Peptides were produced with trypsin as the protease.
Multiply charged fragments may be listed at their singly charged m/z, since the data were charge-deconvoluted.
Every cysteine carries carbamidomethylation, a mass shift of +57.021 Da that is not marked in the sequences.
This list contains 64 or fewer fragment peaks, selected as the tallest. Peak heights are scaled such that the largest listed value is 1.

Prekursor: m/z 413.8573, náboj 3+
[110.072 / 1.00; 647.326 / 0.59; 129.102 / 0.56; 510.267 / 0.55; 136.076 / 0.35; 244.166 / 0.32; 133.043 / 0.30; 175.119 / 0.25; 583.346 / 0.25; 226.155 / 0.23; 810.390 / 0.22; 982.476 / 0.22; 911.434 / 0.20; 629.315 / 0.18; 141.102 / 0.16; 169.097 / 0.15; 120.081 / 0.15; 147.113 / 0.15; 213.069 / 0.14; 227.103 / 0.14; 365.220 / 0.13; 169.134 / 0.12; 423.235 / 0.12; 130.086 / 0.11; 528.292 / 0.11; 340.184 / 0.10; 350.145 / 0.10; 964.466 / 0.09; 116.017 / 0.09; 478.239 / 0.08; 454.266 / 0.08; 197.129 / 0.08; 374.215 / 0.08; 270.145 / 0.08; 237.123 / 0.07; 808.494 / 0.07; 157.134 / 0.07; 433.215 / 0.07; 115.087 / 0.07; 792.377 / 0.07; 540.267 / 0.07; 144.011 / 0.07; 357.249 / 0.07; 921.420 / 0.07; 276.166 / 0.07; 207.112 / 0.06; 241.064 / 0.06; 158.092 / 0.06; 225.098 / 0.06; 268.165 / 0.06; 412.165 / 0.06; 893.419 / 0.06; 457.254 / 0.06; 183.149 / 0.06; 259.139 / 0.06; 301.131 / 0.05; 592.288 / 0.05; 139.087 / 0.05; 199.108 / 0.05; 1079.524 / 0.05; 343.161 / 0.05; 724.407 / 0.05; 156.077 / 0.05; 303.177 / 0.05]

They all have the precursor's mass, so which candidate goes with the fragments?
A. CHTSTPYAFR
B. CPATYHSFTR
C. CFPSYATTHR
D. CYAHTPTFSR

CPATYHSFTR, option B.

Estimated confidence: confident
Fragment ions:
175.119	y1
276.166	y2
423.235	y3
510.267	y4
647.326	y5
810.390	y6
911.434	y7
982.476	y8
1079.524	y9
540.267	y9²⁺
158.092	y1-NH3
259.139	y2-NH3
629.315	y5-H2O
792.377	y6-H2O
893.419	y7-H2O
964.466	y8-H2O
412.165	b4-H2O
133.043	a1
301.131	a3
141.102	int. PA-CO
169.097	int. PA
225.098	int. HS
270.145	int. PAT
110.072	imm H
120.081	imm F
136.076	imm Y